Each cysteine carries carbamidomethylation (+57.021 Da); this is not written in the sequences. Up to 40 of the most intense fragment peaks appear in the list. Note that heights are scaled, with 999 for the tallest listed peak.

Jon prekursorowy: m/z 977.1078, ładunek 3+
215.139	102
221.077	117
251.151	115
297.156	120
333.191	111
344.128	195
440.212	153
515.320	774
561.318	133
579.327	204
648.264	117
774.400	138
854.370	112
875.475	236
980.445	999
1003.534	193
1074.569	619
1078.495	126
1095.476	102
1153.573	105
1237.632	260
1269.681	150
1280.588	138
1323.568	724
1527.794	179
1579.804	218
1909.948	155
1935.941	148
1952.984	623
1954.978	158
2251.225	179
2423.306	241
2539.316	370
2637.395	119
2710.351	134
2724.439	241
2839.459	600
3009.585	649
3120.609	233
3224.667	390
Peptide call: QNGYQVTFASPLGGDAPMDPGSYQDWK - 60%
Peak annotations:
y2+ 333.19
y8+ 980.45
b10-H2O+ 1078.50
y9+ 1095.48
y11+ 1323.57

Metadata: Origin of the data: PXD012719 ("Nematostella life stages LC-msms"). This one is from Nematostella vectensis. Digestion: trypsin. Instrument for these spectra: Q Exactive. Where isotope peaks gave a fragment's charge, it was converted to its singly charged m/z.